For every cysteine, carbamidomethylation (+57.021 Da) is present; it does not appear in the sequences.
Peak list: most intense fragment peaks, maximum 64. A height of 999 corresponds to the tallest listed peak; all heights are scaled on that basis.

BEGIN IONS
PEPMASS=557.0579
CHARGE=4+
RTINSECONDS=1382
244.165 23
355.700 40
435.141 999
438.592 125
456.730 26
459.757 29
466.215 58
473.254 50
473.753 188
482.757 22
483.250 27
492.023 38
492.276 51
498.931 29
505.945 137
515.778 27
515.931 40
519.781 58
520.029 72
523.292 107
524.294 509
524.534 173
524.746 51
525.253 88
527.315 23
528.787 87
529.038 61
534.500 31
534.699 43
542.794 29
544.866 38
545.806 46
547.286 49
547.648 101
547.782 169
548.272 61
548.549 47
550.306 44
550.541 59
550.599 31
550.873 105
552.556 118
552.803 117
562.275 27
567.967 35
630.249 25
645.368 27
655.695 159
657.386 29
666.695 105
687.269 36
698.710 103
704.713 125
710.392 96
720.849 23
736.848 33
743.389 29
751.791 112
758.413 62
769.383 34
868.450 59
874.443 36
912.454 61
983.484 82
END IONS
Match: ARPAKADSDAGRITRQAAKEL (confidence 0.90)
Modified residues: none
Molecular formula: C92H161N33O31
Explained intensity: 23%
Bond coverage: 7 of 20
Protein: VHS domain-containing protein (CHLRE_13g585100v5, A0A2K3D0P9)
Species: Chlamydomonas reinhardtii
Neutral mass: 2224.202 Da
Residues the ladder does not order: A1-R2, P3-K5, A6-D7, S8-D9, G11-K19
Marked peaks: 655.695 -> b(19) 3+; 505.945 -> y(14) 3+; 438.592 -> y(12) 3+; 552.556 -> parent-H2O 4+; 552.803 -> parent-NH3 4+; 666.695 -> y(19) 3+; 698.710 -> b(20) 3+; 710.392 -> b(7); 983.484 -> b(10); 758.413 -> y(14) 2+; 912.454 -> b(9); 355.700 -> b(7) 2+; 567.967 -> y(16) 3+; 657.386 -> y(12) 2+; 456.730 -> b(9) 2+

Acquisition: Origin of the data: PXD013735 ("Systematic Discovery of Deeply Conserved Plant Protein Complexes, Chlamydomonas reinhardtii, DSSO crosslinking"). Species sampled: Chlamydomonas reinhardtii. Experimental condition: run type: fraction series; strain: UTEX 90; material: whole-cell native extract; treatment: DSSO crosslinking (0.5 mM, 1 hour); extract: size exclusion chromatography fraction of native extract; fraction: SEC fraction 19. The proteins underwent chymotrypsin digestion. Instrument: Orbitrap Fusion Lumos, CID.